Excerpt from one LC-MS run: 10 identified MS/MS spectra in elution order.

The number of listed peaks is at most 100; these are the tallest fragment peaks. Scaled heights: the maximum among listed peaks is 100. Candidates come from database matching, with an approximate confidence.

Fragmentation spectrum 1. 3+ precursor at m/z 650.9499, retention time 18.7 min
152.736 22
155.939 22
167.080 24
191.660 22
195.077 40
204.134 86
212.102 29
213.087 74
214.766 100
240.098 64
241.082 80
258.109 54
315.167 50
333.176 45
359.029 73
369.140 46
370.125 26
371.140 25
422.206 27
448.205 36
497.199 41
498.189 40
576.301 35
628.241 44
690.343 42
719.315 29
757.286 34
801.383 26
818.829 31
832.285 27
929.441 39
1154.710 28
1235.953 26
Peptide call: QEEQMETEQQNKDEGK 0.90
Molecular formula: C76H123N23O35S
Theoretical neutral mass: 1949.8273 Da
Precursor error: +0.3 ppm
Share of listed intensity explained: 57%
Annotation: 204.134: y2 | 333.176: y3 | 448.205: y4 | 576.301: y5 | 690.343: y6 | 258.109: b2 | 315.167: y3-H2O | 801.383: y7-NH3 | 929.441: y8-NH3 | 240.098: b2-H2O | 241.082: b2-NH3 | 369.140: b3-H2O | 370.125: b3-NH3 | 497.199: b4-H2O | 498.189: b4-NH3 | 628.241: b5-H2O | 757.286: b6-H2O

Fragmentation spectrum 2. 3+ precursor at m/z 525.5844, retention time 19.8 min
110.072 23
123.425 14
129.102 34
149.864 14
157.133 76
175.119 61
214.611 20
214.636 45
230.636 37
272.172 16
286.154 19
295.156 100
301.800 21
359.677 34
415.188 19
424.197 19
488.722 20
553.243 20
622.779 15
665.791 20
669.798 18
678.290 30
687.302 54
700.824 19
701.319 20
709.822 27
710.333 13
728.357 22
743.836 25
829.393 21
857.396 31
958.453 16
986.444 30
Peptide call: ALEREEEEERER 0.99
Molecular formula: C62H103N21O27
Theoretical neutral mass: 1573.7332 Da
Precursor error: -1.2 ppm
Share of listed intensity explained: 69%
Annotation: 175.119: y1 | 230.636: y3++ | 295.156: y4++ | 359.677: y5++ | 424.197: y6++ | 488.722: y7++ | 553.243: y8++ | 728.357: b6 | 857.396: b7 | 986.444: b8 | 700.824: b11++ | 286.154: y2-H2O | 701.319: y5-NH3 | 829.393: y6-H2O | 415.188: y6-H2O++ | 622.779: y9-NH3++ | 687.302: y10-NH3++ | 743.836: y11-NH3++ | 157.133: a2 | 958.453: a8

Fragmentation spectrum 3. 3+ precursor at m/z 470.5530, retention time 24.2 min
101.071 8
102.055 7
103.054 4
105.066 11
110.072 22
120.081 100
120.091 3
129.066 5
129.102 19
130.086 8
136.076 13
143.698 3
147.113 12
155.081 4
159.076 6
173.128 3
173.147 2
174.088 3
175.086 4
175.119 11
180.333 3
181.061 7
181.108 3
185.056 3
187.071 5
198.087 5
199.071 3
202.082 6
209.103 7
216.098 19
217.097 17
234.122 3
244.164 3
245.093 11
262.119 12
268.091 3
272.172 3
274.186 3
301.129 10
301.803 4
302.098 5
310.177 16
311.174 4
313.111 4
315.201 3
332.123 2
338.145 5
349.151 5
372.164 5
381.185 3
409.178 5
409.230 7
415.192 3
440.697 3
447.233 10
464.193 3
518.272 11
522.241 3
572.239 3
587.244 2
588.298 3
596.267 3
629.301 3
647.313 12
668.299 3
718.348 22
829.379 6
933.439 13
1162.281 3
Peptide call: FNSQSQAEAHYK 0.99
Molecular formula: C61H88N18O21
Theoretical neutral mass: 1408.6371 Da
Precursor error: +0.0 ppm
Share of listed intensity explained: 70%
Annotation: 147.113: y1 | 310.177: y2 | 447.233: y3 | 518.272: y4 | 647.313: y5 | 718.348: y6 | 933.439: y8 | 262.119: b2 | 349.151: b3 | 129.102: y1-H2O | 130.086: y1-NH3 | 629.301: y5-H2O | 829.379: y7-NH3 | 415.192: y7-NH3++ | 522.241: y9-H2O++ | 245.093: b2-NH3 | 332.123: b3-NH3 | 234.122: a2 | 174.088: int NS-CO | 181.108: int AH-CO | 198.087: int SQ-H2O | 202.082: int NS | 209.103: int AH | 216.098: int SQ | 301.129: int HY | 338.145: int EAH | 372.164: int AHY | 101.071: immonium Q | 102.055: immonium E | 110.072: immonium H | 120.081: immonium F | 136.076: immonium Y

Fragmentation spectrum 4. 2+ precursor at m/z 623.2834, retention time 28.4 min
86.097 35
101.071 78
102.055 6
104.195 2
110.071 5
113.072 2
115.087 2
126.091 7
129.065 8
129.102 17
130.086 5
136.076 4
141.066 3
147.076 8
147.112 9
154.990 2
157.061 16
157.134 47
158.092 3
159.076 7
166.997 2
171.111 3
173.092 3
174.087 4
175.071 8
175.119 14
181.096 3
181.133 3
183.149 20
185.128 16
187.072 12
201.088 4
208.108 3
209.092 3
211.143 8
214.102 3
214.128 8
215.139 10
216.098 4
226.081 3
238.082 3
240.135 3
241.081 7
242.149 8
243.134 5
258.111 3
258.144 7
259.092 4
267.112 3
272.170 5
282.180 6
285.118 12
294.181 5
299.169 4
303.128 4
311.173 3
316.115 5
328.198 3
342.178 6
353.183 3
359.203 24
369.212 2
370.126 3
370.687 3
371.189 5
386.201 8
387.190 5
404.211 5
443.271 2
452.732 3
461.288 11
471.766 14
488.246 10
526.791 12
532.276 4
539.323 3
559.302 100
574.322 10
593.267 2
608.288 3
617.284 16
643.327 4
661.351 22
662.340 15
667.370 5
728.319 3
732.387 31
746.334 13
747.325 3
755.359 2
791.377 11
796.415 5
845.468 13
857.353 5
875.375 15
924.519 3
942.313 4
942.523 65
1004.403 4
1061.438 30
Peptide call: ALGEEEEEPSR 0.99
Molecular formula: C50H80N14O23
Theoretical neutral mass: 1244.5521 Da
Precursor error: +0.1 ppm
Share of listed intensity explained: 26%
Annotation: 175.119: y1 | 359.203: y3 | 488.246: y4 | 617.284: y5 | 746.334: y6 | 875.375: y7 | 1061.438: y9 | 185.128: b2 | 242.149: b3 | 371.189: b4 | 158.092: y1-NH3 | 342.178: y3-NH3 | 728.319: y6-H2O | 353.183: b4-H2O | 157.134: a2 | 316.115: int GEE | 86.097: immonium L/I | 102.055: immonium E

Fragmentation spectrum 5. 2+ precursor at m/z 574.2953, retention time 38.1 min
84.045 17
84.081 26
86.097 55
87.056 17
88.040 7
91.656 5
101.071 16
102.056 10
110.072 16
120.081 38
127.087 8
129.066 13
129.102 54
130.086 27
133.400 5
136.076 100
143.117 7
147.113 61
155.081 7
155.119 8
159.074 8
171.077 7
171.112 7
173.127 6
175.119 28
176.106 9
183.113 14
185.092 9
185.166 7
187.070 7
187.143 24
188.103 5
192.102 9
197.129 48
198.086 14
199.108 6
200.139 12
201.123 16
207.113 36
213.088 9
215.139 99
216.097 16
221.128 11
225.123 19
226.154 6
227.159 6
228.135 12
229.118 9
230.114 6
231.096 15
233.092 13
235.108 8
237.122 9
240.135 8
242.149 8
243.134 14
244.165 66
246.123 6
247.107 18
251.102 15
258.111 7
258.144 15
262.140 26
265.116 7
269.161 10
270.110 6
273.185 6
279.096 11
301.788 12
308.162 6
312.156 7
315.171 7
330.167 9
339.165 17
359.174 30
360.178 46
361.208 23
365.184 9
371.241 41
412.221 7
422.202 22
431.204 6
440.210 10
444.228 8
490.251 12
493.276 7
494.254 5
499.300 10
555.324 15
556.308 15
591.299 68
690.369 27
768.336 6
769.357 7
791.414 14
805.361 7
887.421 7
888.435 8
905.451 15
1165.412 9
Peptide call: ELNTVTEVDK 0.99
Molecular formula: C48H82N12O20
Theoretical neutral mass: 1146.5768 Da
Precursor error: -0.7 ppm
Share of listed intensity explained: 38%
Protein match: Prominin-1 (Prom1, O54990)
Annotation: 147.113: y1 | 262.140: y2 | 361.208: y3 | 490.251: y4 | 591.299: y5 | 690.369: y6 | 791.414: y7 | 905.451: y8 | 243.134: b2 | 129.102: y1-H2O | 130.086: y1-NH3 | 888.435: y8-NH3 | 444.228: y8-H2O++ | 225.123: b2-H2O | 339.165: b3-H2O | 440.210: b4-H2O | 102.056: a1 | 215.139: a2 | 312.156: int VTE-H2O | 330.167: int VTE | 84.045: immonium E-H2O | 84.081: immonium K-NH3 | 86.097: immonium L/I | 87.056: immonium N | 88.040: immonium D

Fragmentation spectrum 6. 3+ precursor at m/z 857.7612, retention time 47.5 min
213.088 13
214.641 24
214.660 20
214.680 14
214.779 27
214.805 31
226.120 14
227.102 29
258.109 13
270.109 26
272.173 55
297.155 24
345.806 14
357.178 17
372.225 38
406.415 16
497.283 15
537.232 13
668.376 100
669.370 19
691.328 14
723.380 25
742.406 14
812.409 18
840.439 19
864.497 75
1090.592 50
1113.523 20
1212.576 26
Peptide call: AGKEQGGNEELVGPDPEPVPAQPQK 0.90
Molecular formula: C110H175N31O40
Theoretical neutral mass: 2570.2613 Da
Precursor error: +0.2 ppm
Share of listed intensity explained: 42%
Annotation: 372.225: y3 | 668.376: y6 | 864.497: y8 | 1090.592: y10 | 1113.523: b11 | 270.109: int GPD | 297.155: int PAQ

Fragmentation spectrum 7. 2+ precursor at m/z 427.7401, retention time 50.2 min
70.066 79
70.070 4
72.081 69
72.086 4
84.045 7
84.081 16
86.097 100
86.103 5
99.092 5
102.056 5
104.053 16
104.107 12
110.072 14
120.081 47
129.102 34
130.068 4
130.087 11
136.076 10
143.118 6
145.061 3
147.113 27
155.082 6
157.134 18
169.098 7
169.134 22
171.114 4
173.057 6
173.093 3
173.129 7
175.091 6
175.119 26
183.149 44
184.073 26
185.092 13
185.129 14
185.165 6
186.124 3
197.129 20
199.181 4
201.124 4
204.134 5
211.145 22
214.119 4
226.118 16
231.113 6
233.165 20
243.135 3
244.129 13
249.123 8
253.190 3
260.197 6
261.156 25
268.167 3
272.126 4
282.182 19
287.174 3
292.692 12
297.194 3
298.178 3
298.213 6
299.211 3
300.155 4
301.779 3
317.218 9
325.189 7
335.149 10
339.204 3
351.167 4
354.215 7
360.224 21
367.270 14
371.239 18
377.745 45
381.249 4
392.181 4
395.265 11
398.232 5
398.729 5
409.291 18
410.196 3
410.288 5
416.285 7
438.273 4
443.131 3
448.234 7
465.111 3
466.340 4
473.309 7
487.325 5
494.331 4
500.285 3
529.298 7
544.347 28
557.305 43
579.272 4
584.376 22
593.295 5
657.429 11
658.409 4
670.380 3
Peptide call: [+42.0106]-AALGEPVR 0.98
Molecular formula: C37H63N11O12
Theoretical neutral mass: 853.4658 Da
Precursor error: -0.1 ppm
Share of listed intensity explained: 30%
Annotation: 175.119: y1 | 371.239: y3 | 500.285: y4 | 557.305: y5 | 670.380: y6 | 185.092: b2 | 298.178: b3 | 354.215: y3-NH3 | 300.155: int LGE | 70.066: immonium P | 72.081: immonium V | 84.045: immonium E-H2O | 86.097: immonium L/I | 102.056: immonium E

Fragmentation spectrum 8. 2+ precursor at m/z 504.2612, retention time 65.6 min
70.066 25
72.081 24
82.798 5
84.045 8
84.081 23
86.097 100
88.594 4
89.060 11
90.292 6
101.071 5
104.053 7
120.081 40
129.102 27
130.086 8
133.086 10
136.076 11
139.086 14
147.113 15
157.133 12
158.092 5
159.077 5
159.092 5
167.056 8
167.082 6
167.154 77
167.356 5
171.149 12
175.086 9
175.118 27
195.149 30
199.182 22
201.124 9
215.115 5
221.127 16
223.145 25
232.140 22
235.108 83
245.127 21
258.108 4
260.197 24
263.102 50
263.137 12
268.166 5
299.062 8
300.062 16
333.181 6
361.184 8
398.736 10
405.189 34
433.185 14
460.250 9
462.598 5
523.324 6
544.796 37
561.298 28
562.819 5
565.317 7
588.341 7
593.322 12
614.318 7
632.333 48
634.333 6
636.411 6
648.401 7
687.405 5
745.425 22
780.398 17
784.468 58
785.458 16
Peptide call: DFLATVEGR 0.99
Molecular formula: C44H70N12O15
Theoretical neutral mass: 1006.5084 Da
Precursor error: -0.5 ppm
Share of listed intensity explained: 38%
Protein match: G-patch domain and KOW motifs-containing protein (Gpkow, Q56A08)
Annotation: 175.118: y1 | 232.140: y2 | 361.184: y3 | 460.250: y4 | 561.298: y5 | 632.333: y6 | 745.425: y7 | 263.102: b2 | 158.092: y1-NH3 | 215.115: y2-NH3 | 235.108: a2 | 72.081: immonium V | 84.045: immonium E-H2O | 86.097: immonium L/I | 120.081: immonium F

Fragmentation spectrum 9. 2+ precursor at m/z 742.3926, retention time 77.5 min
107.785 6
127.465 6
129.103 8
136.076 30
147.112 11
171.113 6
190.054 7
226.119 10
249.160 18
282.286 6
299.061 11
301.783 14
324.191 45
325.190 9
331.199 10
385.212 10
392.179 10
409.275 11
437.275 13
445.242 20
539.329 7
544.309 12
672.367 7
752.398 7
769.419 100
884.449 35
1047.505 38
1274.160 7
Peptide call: [-17.0265]-QVLLYDPQVNSPK 0.99
Molecular formula: C68H106N16O21
Theoretical neutral mass: 1482.7718 Da
Precursor error: -0.8 ppm
Share of listed intensity explained: 79%
Protein match: Cullin-5 (Cul5, Q9D5V5)
Annotation: 147.112: y1 | 331.199: y3 | 445.242: y4 | 544.309: y5 | 672.367: y6 | 769.419: y7 | 385.212: y7++ | 884.449: y8 | 1047.505: y9 | 324.191: b3 | 437.275: b4 | 129.103: y1-H2O | 752.398: y7-NH3 | 226.119: int PQ | 325.190: int PQV | 392.179: int LYD | 136.076: immonium Y

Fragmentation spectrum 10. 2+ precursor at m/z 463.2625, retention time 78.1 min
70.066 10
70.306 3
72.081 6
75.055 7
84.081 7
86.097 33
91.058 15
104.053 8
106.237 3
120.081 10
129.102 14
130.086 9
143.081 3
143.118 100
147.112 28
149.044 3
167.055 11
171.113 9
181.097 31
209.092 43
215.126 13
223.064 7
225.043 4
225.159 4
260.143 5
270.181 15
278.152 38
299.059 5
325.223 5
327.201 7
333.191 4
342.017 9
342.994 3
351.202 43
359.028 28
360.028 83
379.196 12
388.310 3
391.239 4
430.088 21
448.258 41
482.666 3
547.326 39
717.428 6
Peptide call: [-17.0265]-QPGIVGLMK 0.99
Molecular formula: C42H72N10O11S
Theoretical neutral mass: 924.5103 Da
Precursor error: +0.2 ppm
Share of listed intensity explained: 67%
Protein match: Thymocyte nuclear protein 1 (Thyn1, Q91YJ3)
Annotation: 147.112: y1 | 278.152: y2 | 391.239: y3 | 448.258: y4 | 547.326: y5 | 717.428: y7 | 209.092: b2 | 379.196: b4 | 129.102: y1-H2O | 130.086: y1-NH3 | 260.143: y2-H2O | 181.097: a2 | 351.202: a4 | 143.118: int GI-CO | 171.113: int GI | 270.181: int GIV | 327.201: int GIVG | 70.066: immonium P | 72.081: immonium V | 84.081: immonium K-NH3 | 86.097: immonium L/I | 104.053: immonium M

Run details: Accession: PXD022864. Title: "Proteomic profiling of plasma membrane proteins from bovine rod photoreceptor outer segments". Species in the dataset: Bos taurus and Mus musculus. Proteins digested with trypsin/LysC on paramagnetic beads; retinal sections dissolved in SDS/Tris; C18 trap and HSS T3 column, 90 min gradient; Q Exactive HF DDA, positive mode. Sample details: material: retina serial section; section number: 6. Proteolytic enzyme: trypsin. Fragmentation by HCD; spectra measured on Q Exactive HF.